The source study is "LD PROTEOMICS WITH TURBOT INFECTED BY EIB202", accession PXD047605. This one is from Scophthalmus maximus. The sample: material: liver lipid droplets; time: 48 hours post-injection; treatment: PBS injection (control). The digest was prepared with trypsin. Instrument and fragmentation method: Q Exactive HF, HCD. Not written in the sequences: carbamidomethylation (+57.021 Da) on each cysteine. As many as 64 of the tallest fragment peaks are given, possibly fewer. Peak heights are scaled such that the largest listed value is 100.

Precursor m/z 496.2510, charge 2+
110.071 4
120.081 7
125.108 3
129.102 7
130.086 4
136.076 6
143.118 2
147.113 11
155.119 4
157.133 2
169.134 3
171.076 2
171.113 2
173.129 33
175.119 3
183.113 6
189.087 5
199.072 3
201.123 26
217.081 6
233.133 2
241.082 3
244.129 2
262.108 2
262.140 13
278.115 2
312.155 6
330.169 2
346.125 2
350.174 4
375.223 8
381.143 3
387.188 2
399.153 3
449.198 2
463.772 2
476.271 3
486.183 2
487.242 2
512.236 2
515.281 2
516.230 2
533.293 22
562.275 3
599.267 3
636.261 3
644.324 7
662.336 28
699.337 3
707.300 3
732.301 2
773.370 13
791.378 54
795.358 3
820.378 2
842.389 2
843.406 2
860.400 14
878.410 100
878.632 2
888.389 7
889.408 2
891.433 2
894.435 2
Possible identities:
1. LSEEGTLDK	very high
Monoisotopic mass: 990.4870 Da
Error: +0.5 ppm
Observed mass: 990.487 Da
Residues whose order the peaks leave open: none
Labelled peaks:
110.071 4 unknown
120.081 7 unknown
125.108 3 unknown
129.102 7 y1-18
130.086 4 y1-17
136.076 6 unknown
143.118 2 unknown
147.113 11 y1
155.119 4 unknown
157.133 2 unknown
169.134 3 unknown
171.076 2 unknown
171.113 2 unknown
173.129 33 a2
175.119 3 unknown
183.113 6 b2-18
189.087 5 internal-SE-28
199.072 3 internal-SE-18
201.123 26 b2
217.081 6 internal-SE
233.133 2 unknown
241.082 3 unknown
244.129 2 y2-18
262.108 2 unknown
262.140 13 y2
278.115 2 unknown
312.155 6 b3-18
330.169 2 b3
346.125 2 internal-SEE
350.174 4 unknown
375.223 8 y3
381.143 3 unknown
387.188 2 y7-18^2+
399.153 3 unknown
449.198 2 unknown
463.772 2 unknown
476.271 3 y4
486.183 2 unknown
487.242 2 precursor-18^2+
512.236 2 unknown
515.281 2 y5-18
516.230 2 b5
533.293 22 y5
562.275 3 unknown
599.267 3 b6-18
636.261 3 unknown
644.324 7 y6-18
662.336 28 y6
699.337 3 unknown
707.300 3 unknown
732.301 2 unknown
773.370 13 y7-18
791.378 54 y7
795.358 3 unknown
820.378 2 unknown
842.389 2 unknown
843.406 2 unknown
860.400 14 y8-18
878.410 100 y8
878.632 2 unknown
888.389 7 unknown
889.408 2 unknown
891.433 2 unknown
894.435 2 unknown